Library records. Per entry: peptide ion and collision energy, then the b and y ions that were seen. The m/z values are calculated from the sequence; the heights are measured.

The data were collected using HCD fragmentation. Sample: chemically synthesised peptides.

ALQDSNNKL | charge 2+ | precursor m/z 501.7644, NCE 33
132.102 (474) [y1]
185.128 (999) [b2]
260.197 (575) [y2]
313.187 (151) [b3]
374.240 (212) [y3]
488.283 (192) [y4]
575.315 (686) [y5]
690.342 (979) [y6]
818.400 (858) [y7]

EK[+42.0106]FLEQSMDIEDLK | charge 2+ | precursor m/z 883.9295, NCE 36
147.113 (300) [y1]
260.197 (569) [y2]
300.155 (999) [b2]
375.224 (310) [y3]
447.224 (529) [b3]
504.266 (430) [y4]
560.308 (30) [b4]
617.350 (380) [y5]
732.377 (280) [y6]
817.409 (30) [b6]
863.418 (170) [y7]
950.450 (460) [y8]
1078.509 (130) [y9]
1207.551 (250) [y10]
1320.635 (170) [y11]
1467.704 (120) [y12]

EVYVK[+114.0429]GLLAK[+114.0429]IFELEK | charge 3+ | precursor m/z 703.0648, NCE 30
147.113 (160) [y1]
229.118 (350) [b2]
276.155 (150) [y2]
389.239 (190) [y3]
389.721 (20) [y6++]
392.182 (140) [b3]
491.250 (40) [b4]
510.790 (220) [y7++]
518.282 (180) [y4]
546.308 (320) [y8++]
602.850 (260) [y9++]
659.392 (130) [y10++]
665.350 (579) [y5]
687.903 (220) [y11++]
733.388 (40) [b5]
778.435 (619) [y6]
808.972 (999) [y12++]
858.506 (450) [y13++]
903.493 (40) [b7]
940.038 (709) [y14++]
989.572 (30) [y15++]
1016.578 (40) [b8]
1020.572 (290) [y7]
1091.609 (360) [y8]
1204.694 (140) [y9]
1317.778 (40) [y10]
1374.799 (120) [y11]

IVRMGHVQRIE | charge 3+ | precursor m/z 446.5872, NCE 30
148.060 (40) [y1]
213.160 (50) [b2]
261.145 (30) [y2]
322.690 (130) [y5++]
347.694 (709) [b6++]
369.261 (60) [b3]
391.219 (90) [y6++]
397.229 (90) [b7++]
417.246 (120) [y3]
419.730 (40) [y7++]
461.258 (70) [b8++]
485.250 (50) [y8++]
539.309 (70) [b9++]
545.304 (999) [y4]
557.323 (250) [b5]
563.301 (300) [y9++]
612.835 (789) [y10++]
644.373 (749) [y5]
694.382 (470) [b6]

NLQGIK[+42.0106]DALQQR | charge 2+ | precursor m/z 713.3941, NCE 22
175.119 (90) [y1]
228.134 (180) [b2]
303.178 (180) [y2]
356.193 (310) [b3]
413.214 (160) [b4]
431.236 (320) [y3]
450.749 (20) [y7++]
507.291 (10) [y8++]
526.298 (200) [b5]
544.320 (170) [y4]
599.831 (999) [y10++]
615.357 (160) [y5]
656.373 (170) [y11++]
696.404 (150) [b6]
730.384 (410) [y6]
811.431 (70) [b7]
882.468 (80) [b8]
900.490 (719) [y7]
995.552 (120) [b9]
1013.574 (120) [y8]
1070.595 (919) [y9]
1123.611 (90) [b10]
1198.654 (260) [y10]
1251.669 (60) [b11]

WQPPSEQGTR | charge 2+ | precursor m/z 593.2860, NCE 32
315.145 (150) [b2]
387.691 (130) [y7++]
436.217 (869) [y8++]
461.247 (30) [y4]
677.321 (40) [y6]
774.374 (170) [y7]
871.427 (999) [y8]

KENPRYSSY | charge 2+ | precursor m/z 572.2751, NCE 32
182.081 (160) [y1]
258.145 (70) [b2]
269.113 (100) [y2]
313.174 (10) [b5++]
372.188 (70) [b3]
438.222 (50) [b7++]
481.738 (80) [b8++]
625.342 (30) [b5]
675.310 (50) [y5]
772.362 (699) [y6]
875.437 (40) [b7]
886.405 (969) [y7]
962.469 (40) [b8]
1015.448 (999) [y8]

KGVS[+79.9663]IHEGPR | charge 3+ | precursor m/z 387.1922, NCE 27
175.119 (70) [y1]
186.124 (10) [b2]
272.172 (70) [y2]
285.192 (30) [b3]
298.151 (440) [y5++]
329.193 (599) [y3]
351.670 (50) [b6++]
354.693 (190) [y6++]
438.192 (50) [y7++]
458.236 (999) [y4]
516.237 (180) [y9++]
595.295 (529) [y5]
708.379 (120) [y6]
875.377 (10) [y7]